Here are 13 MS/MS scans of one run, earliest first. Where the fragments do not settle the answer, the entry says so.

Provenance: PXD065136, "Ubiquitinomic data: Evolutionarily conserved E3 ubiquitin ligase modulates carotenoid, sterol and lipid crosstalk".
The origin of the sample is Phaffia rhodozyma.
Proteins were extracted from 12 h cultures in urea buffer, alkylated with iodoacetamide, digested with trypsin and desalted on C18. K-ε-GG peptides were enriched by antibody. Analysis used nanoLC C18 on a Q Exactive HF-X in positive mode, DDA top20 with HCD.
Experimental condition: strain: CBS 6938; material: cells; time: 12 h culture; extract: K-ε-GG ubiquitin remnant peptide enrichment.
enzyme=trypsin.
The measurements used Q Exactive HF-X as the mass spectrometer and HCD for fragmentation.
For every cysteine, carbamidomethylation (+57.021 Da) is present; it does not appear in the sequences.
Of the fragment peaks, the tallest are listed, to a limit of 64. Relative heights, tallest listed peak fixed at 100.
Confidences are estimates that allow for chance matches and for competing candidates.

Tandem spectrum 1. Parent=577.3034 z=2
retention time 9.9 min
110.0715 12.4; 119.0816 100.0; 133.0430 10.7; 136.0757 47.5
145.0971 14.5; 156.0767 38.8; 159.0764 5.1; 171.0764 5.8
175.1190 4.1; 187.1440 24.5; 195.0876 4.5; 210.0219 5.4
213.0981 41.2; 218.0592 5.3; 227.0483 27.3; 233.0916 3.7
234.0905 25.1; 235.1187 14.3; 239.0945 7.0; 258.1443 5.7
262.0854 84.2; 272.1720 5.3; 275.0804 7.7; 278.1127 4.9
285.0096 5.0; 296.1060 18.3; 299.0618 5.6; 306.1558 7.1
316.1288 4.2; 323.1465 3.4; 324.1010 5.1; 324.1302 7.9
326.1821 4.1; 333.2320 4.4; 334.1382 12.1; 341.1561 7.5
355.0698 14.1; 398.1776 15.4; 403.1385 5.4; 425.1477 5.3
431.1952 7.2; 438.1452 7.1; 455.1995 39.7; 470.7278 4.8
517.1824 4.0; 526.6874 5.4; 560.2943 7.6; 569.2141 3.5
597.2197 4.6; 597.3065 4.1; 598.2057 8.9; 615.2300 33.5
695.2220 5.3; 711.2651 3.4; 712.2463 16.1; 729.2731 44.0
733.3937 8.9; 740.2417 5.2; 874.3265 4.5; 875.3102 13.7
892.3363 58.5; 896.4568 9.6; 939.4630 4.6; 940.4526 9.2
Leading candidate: SAVYTQK[GG]SR
P(correct): 90%
Chemical formula: C48H80N16O17 | Matched intensity: 9% | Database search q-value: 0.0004 | Organism: Phaffia rhodozyma | Residues whose order the peaks leave open: S1-A2, T5-S8
Labelled peaks:
Y immonium	136.0757
b2	159.0764
y1	175.1190
b3	258.1443
y5	733.3937
y6	896.4568

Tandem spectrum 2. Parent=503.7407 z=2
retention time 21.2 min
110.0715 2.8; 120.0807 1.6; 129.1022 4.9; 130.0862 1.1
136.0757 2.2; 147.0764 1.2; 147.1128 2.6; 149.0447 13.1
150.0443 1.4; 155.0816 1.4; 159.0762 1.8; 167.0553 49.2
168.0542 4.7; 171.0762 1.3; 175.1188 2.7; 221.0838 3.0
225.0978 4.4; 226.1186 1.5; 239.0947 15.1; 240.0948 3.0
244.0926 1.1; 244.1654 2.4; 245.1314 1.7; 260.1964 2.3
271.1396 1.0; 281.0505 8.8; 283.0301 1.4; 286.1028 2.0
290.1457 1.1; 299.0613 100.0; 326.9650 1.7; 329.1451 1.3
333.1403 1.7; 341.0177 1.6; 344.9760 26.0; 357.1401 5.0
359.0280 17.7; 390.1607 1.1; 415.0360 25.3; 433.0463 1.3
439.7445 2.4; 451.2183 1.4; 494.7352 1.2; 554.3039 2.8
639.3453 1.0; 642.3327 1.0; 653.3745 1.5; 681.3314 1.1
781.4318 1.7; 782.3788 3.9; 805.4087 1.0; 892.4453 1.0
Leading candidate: NSYAWHTK
P(correct): 90%
Chemical formula: C46H63N13O13 | Matched intensity: 5% | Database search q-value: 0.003 | Organism: Phaffia rhodozyma | Residues whose order the peaks leave open: A4-T7
Labelled peaks:
H immonium	110.0715
y1-H2O	129.1022
y1-NH3	130.0862
Y immonium	136.0757
y1	147.1128
prec-H2O++	494.7352
y5	642.3327
y6	805.4087
y7	892.4453

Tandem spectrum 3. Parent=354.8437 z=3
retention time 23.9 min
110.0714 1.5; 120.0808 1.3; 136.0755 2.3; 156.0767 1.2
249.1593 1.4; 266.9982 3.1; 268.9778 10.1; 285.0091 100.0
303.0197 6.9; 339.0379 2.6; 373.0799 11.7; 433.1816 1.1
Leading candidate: CQLYHVSR
P(correct): 60%
Labelled peaks:
H immonium	110.0714
Y immonium	136.0755

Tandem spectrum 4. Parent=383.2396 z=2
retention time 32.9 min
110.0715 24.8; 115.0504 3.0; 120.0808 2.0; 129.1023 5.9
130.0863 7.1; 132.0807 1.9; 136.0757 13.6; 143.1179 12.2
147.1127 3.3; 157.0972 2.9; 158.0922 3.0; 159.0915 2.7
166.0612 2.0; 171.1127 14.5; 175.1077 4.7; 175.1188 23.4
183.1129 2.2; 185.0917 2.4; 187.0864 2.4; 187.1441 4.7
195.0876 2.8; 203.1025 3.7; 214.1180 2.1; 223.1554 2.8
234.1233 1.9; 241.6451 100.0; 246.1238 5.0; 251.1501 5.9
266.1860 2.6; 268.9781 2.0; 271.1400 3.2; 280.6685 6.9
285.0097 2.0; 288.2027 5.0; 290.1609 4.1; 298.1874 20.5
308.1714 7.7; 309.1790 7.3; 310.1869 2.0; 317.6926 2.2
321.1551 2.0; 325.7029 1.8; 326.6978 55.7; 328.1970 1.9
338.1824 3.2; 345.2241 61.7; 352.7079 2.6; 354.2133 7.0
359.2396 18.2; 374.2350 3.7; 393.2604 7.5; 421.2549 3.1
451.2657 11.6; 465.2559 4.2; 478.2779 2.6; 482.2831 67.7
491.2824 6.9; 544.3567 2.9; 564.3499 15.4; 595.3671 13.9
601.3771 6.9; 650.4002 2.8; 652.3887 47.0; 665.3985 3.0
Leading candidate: LGLHGLR
P(correct): 99%
Chemical formula: C34H60N12O8 | Matched intensity: 72% | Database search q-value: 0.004 | Organism: Phaffia rhodozyma | Residues whose order the peaks leave open: none
Labelled peaks:
H immonium	110.0715
a2	143.1179
y1-NH3	158.0922
b2	171.1127
y1	175.1188
internal HG	195.0876
internal LH-CO	223.1554
y4++	241.6451
internal LH	251.1501
b3-H2O	266.1860
y2	288.2027
y5++	298.1874
internal GLH	308.1714
y6++	326.6978
y3-NH3	328.1970
y3	345.2241
prec-H2O++	374.2350
a4	393.2604
b4	421.2549
y4-NH3	465.2559
b5	478.2779
y4	482.2831
y5	595.3671
y6	652.3887

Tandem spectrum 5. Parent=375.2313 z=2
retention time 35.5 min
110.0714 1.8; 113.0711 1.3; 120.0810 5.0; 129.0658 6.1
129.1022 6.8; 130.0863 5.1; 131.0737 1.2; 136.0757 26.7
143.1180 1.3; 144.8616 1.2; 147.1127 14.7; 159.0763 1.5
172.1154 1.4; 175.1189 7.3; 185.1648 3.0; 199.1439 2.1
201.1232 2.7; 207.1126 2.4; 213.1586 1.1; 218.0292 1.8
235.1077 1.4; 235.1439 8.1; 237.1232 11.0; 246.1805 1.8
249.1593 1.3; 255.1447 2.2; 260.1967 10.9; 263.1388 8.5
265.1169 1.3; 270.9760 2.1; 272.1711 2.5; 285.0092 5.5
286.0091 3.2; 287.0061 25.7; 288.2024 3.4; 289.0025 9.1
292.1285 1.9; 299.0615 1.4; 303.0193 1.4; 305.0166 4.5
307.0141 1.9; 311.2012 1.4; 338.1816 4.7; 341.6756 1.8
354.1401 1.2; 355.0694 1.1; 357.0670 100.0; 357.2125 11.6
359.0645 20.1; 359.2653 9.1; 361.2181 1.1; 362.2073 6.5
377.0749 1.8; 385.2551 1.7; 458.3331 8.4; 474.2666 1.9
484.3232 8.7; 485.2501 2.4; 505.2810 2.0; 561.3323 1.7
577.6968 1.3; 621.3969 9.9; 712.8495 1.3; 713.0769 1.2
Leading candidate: GAYVVIK
P(correct): 99%
Chemical formula: C36H60N8O9 | Matched intensity: 27% | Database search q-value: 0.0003 | Organism: Phaffia rhodozyma | Residues whose order the peaks leave open: G1-A2
Labelled peaks:
b2	129.0658
y1-H2O	129.1022
y1-NH3	130.0863
Y immonium	136.0757
y1	147.1127
y2	260.1967
b3	292.1285
y5++	311.2012
y3	359.2653
internal YVV	362.2073
y4	458.3331
y5	621.3969

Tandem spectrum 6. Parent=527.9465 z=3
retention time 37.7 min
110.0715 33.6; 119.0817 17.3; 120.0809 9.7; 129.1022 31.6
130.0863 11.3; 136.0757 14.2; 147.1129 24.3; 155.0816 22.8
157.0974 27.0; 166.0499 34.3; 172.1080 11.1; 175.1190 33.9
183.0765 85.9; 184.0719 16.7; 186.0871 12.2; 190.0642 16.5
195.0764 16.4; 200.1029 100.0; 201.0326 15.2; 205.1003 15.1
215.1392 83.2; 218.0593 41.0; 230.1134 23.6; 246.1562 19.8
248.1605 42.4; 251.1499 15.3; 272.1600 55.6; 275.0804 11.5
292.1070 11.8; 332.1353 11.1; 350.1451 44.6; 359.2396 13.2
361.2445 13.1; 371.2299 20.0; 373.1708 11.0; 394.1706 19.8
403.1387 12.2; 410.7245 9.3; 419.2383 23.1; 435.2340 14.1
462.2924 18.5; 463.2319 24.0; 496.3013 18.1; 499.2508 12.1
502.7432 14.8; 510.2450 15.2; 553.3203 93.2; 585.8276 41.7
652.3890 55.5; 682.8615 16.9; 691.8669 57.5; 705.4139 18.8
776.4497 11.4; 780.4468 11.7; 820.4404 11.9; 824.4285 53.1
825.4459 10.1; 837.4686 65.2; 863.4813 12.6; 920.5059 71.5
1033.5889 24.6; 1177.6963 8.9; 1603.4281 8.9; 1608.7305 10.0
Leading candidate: AQPDHLGSAGSVTITK
P(correct): 99%
Chemical formula: C67H112N20O24 | Matched intensity: 41% | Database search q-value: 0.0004 | Organism: Phaffia rhodozyma | Residues whose order the peaks leave open: A1-Q2, P3-D4, G10-V12
Labelled peaks:
H immonium	110.0715
y1-H2O	129.1022
y1-NH3	130.0863
y1	147.1129
a2	172.1080
b2-NH3	183.0765
b2	200.1029
y2	248.1605
internal PDH	350.1451
y3	361.2445
b4-H2O	394.1706
y4	462.2924
internal PDHL	463.2319
y12++	585.8276
y14-H2O++	682.8615
y14++	691.8669
y7	705.4139
y8	776.4497
y9	863.4813
y10	920.5059
y11	1033.5889

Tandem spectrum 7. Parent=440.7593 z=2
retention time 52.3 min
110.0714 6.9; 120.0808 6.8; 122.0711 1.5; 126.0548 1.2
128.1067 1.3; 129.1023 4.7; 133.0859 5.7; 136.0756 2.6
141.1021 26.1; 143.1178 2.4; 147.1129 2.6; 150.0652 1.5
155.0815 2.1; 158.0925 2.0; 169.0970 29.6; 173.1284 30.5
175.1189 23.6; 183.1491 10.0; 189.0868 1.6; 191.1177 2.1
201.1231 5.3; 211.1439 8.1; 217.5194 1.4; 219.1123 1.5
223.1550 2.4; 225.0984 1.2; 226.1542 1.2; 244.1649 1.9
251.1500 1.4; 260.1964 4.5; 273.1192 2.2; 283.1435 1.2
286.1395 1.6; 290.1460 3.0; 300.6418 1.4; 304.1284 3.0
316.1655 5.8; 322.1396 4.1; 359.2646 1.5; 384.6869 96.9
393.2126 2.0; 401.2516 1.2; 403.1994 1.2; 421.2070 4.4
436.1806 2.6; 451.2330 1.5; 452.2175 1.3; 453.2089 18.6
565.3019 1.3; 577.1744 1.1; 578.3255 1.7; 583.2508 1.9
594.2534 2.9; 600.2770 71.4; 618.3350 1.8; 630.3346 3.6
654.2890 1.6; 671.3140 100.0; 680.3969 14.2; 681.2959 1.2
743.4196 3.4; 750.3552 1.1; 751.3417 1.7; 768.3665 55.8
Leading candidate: TVSSFVLK
P(correct): 90%
Chemical formula: C41H69N9O12 | Matched intensity: 11% | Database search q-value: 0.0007 | Organism: Phaffia rhodozyma | Residues whose order the peaks leave open: T1-V2, S3-F5
Labelled peaks:
F immonium	120.0808
y1-H2O	129.1023
y1	147.1129
a2	173.1284
b2	201.1231
y2	260.1964
y3	359.2646
y6	680.3969
Likely also present: IPAFYDR [z=2] - y1 175.1189, b2 211.1439, y2 290.1460, y3 453.2089, y4 600.2770, y5 671.3140, y6 768.3665

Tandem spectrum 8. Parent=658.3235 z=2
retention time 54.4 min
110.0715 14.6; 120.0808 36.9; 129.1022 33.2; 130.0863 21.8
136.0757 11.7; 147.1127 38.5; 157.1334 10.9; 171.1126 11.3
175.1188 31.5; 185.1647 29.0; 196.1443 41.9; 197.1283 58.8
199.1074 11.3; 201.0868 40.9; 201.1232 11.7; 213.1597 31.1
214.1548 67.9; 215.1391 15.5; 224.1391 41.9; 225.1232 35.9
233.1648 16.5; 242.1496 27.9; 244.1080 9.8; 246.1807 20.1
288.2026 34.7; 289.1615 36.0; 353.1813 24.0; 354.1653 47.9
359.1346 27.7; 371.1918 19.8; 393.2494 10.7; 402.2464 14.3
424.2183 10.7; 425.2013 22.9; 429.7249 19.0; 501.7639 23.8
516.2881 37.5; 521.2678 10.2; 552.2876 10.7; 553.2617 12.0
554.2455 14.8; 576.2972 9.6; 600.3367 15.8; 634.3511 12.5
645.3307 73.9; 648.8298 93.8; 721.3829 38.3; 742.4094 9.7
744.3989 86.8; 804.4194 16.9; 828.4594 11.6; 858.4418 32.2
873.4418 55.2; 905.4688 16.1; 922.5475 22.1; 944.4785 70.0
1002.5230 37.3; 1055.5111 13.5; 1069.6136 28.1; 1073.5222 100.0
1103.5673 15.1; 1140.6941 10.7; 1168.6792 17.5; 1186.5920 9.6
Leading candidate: GWDVHSLSTSAR
P(correct): 90%
Chemical formula: C56H86N18O19 | Matched intensity: 11% | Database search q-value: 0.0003 | Organism: Phaffia rhodozyma | Residues whose order the peaks leave open: G1-W2, S8-A11
Labelled peaks:
H immonium	110.0715
y1	175.1188
b2	244.1080
b3	359.1346
y8++	429.7249
y5	521.2678
y6	634.3511
y7	721.3829
y8	858.4418
y10-NH3	1055.5111
Likely also present: QLEAEVENIGGR [z=2] - b2 242.1496, y3 289.1615, b3 371.1918, y4 402.2464, y5 516.2881, y6 645.3307, y7 744.3989, y8 873.4418, y9 944.4785, y10 1073.5222

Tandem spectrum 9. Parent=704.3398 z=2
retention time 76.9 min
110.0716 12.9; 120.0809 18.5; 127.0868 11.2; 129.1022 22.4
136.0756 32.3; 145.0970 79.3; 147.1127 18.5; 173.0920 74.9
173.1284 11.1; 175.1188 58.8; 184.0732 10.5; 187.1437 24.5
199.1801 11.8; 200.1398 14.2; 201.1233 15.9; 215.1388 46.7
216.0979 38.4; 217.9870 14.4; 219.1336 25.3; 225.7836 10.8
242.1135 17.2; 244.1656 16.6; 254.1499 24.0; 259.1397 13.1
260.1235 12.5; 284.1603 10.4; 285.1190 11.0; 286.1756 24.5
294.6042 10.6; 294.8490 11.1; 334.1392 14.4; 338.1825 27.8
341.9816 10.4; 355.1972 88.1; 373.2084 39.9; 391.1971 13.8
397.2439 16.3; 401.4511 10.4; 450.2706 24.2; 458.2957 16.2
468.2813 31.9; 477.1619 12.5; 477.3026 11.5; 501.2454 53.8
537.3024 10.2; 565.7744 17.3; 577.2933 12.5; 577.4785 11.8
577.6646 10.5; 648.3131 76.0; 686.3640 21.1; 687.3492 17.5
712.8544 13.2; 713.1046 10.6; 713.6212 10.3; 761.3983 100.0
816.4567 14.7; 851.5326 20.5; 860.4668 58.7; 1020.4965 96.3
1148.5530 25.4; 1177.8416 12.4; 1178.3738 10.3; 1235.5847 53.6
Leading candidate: TASQCVLFYYR
P(correct): 99%
Chemical formula: C64H94N16O18S | Matched intensity: 49% | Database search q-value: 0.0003 | Organism: Phaffia rhodozyma | Residues whose order the peaks leave open: T1-A2
Labelled peaks:
F immonium	120.0809
Y immonium	136.0756
a2	145.0970
b2	173.0920
y1	175.1188
internal SQ	216.0979
b3-H2O	242.1135
b3	260.1235
y2	338.1825
y3	501.2454
y4	648.3131
y5	761.3983
y6	860.4668
y7	1020.4965
y8	1148.5530
y9	1235.5847

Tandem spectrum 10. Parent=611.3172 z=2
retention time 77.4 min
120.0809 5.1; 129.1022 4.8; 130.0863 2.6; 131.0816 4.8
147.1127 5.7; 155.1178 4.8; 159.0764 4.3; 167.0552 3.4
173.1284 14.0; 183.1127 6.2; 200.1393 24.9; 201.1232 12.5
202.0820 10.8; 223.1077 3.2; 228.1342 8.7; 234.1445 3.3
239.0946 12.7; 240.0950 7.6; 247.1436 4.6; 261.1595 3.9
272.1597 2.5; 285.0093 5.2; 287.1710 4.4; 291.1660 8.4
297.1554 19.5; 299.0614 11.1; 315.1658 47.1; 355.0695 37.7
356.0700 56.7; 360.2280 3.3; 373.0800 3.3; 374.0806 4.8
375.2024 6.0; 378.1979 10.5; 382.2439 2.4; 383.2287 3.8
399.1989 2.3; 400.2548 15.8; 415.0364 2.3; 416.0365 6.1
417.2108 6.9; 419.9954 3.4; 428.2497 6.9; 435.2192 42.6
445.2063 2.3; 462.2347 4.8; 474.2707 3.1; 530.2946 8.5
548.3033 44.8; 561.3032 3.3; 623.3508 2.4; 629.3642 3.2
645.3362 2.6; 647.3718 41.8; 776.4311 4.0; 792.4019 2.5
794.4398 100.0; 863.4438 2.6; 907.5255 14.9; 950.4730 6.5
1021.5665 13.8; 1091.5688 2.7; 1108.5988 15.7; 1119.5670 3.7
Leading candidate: SALSAFHDFVK
P(correct): 90%
Chemical formula: C57H84N14O16 | Matched intensity: 6% | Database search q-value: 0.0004 | Organism: Phaffia rhodozyma | Residues whose order the peaks leave open: S1-A2, H7-V10
Labelled peaks:
F immonium	120.0809
y1-H2O	129.1022
y1-NH3	130.0863
a2	131.0816
y1	147.1127
b2	159.0764
b3	272.1597
y5	645.3362
y6	792.4019
y7	863.4438
y8	950.4730

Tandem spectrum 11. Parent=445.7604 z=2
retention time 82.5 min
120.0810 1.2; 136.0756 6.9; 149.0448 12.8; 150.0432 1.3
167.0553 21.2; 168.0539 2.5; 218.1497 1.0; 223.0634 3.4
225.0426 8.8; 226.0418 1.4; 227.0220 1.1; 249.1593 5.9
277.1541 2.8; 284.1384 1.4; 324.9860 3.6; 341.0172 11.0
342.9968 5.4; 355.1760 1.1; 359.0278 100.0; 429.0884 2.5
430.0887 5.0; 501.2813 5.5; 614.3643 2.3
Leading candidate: YLIPWAK
P(correct): 90%
Chemical formula: C46H67N9O9 | Matched intensity: 12% | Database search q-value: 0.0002 | Organism: Phaffia rhodozyma | Residues whose order the peaks leave open: Y1-L2, P4-W5, A6-K7
Labelled peaks:
Y immonium	136.0756
y2	218.1497
a2	249.1593
b2	277.1541
y4	501.2813
y5	614.3643

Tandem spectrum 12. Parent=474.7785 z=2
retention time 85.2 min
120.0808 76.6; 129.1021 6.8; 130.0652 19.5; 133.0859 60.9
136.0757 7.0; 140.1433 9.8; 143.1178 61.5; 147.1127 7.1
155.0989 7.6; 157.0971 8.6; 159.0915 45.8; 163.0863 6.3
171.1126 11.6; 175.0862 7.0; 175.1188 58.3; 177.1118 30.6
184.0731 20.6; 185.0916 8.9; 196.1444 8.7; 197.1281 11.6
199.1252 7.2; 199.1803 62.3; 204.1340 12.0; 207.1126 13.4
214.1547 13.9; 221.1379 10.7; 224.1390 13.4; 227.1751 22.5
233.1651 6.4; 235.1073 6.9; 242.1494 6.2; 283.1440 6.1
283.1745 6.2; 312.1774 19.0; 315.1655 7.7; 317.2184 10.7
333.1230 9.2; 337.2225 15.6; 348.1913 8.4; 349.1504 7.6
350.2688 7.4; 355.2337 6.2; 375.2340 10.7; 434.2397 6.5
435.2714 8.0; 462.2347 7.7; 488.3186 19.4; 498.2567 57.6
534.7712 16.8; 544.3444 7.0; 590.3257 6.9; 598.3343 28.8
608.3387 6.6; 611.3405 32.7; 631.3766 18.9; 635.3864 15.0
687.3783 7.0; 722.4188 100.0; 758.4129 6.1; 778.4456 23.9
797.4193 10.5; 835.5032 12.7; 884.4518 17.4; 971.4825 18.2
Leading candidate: GIFSNLLGK
P(correct): 99%
Chemical formula: C44H73N11O12 | Matched intensity: 20% | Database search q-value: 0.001 | Organism: Phaffia rhodozyma | Residues whose order the peaks leave open: G1-I2, N5-L6
Labelled peaks:
F immonium	120.0808
y1-H2O	129.1021
a2	143.1178
y1	147.1127
b2	171.1126
y2	204.1340
y3	317.2184
y5	544.3444
y6	631.3766
y7	778.4456

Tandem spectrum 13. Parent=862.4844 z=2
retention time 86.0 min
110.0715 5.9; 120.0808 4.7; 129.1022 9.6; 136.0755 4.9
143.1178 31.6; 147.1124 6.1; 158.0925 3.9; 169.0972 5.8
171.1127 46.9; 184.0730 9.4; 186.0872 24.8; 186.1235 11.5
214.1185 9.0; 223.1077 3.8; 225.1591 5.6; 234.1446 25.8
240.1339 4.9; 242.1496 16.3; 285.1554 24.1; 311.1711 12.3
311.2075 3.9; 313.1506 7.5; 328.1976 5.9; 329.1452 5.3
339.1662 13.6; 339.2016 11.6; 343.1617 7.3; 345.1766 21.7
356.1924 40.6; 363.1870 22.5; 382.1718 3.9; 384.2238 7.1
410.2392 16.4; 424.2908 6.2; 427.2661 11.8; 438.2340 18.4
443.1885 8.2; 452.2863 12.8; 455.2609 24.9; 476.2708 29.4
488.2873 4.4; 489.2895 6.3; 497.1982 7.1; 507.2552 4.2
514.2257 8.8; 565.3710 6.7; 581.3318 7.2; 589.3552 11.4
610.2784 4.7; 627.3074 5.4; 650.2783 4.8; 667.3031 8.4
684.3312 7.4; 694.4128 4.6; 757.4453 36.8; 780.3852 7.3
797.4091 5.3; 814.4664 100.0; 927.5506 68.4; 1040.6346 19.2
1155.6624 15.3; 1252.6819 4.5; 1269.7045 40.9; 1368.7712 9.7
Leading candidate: AVANVNDILGPALIESK
P(correct): 99%
Chemical formula: C76H130N20O25 | Matched intensity: 82% | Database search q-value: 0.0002 | Organism: Phaffia rhodozyma | Residues whose order the peaks leave open: A1-V2, P11-A12
Labelled peaks:
y1-H2O	129.1022
a2	143.1178
y1	147.1124
internal AN-CO	158.0925
internal PA	169.0972
b2	171.1127
internal AN	186.0872
internal NV-CO	186.1235
internal NV	214.1185
y2	234.1446
b3	242.1496
internal VAN	285.1554
a4	328.1976
internal VND	329.1452
b4-NH3	339.1662
internal LGPA	339.2016
internal NDI	343.1617
y3-H2O	345.1766
b4	356.1924
y3	363.1870
internal VANV	384.2238
a5	427.2661
b5-NH3	438.2340
internal NVND	443.1885
b5	455.2609
y4	476.2708
y5	589.3552
b7-NH3	667.3031
b7	684.3312
y7	757.4453
b8-NH3	780.3852
b8	797.4091
y8	814.4664
y9	927.5506
y10	1040.6346
y11	1155.6624
y12-NH3	1252.6819
y12	1269.7045
y13	1368.7712